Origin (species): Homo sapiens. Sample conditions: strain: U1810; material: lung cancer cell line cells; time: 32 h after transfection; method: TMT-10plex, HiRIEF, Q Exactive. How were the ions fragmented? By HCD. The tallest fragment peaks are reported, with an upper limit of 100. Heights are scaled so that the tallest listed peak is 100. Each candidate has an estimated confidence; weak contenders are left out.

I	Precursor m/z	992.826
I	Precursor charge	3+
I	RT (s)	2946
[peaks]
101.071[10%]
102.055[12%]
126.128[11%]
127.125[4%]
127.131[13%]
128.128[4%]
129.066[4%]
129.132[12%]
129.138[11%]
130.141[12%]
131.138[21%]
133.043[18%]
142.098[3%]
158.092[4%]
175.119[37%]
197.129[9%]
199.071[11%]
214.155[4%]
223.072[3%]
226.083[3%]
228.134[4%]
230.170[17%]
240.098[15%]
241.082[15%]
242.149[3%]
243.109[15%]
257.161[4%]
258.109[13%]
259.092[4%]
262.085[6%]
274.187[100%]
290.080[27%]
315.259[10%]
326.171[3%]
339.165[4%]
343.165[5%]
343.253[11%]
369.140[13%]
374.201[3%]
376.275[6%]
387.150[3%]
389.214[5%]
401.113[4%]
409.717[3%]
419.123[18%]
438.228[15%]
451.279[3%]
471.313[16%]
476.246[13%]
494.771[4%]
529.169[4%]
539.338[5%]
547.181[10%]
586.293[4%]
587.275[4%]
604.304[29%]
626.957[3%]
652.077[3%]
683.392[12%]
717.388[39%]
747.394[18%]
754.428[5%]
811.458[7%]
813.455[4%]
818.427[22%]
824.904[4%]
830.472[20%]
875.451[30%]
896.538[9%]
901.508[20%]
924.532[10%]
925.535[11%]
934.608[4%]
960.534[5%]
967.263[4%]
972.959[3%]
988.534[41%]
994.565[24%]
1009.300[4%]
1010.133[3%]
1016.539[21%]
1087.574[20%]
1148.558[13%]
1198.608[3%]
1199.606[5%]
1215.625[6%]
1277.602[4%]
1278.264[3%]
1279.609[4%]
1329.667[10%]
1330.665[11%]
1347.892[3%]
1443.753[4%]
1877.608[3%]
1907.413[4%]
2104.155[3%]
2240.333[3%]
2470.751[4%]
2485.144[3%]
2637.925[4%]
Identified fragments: {"101.071": "imm(Q)", "102.055": "imm(E)", "133.043": "imm(C(cam))", "158.092": "y1-NH3", "175.119": "y1", "240.098": "EAG-H2O internal", "242.149": "AGL internal", "257.161": "y2-NH3", "258.109": "EAG internal", "274.187": "y2", "369.140": "EEQ-H2O internal", "387.150": "EEQ internal", "389.214": "y3", "401.113": "C[Carbamidomethyl]EE-H2O internal", "419.123": "C[Carbamidomethyl]EE internal", "476.246": "y4", "547.181": "C[Carbamidomethyl]EEQ internal", "586.293": "y5-H2O", "587.275": "y5-NH3", "604.304": "y5", "717.388": "y6", "830.472": "y7", "901.508": "y8", "1016.539": "y9", "1087.574": "y10", "1198.608": "y11-NH3", "1199.606": "y11-NH3 isotope", "1215.625": "y11", "1329.667": "y12", "1330.665": "y12 isotope"}
Candidate: TKLQM[Oxidation]EAGLC[Carbamidomethyl]EEQLNQADALLQSDVR
ID confidence: 90%
PTMs: oxidation on M5 and carbamidomethylation on C10
Elemental formula: C122H206N36O46S2
Explained intensity: 45%
Organism: Homo sapiens
Residues whose order the peaks leave open: T1-L14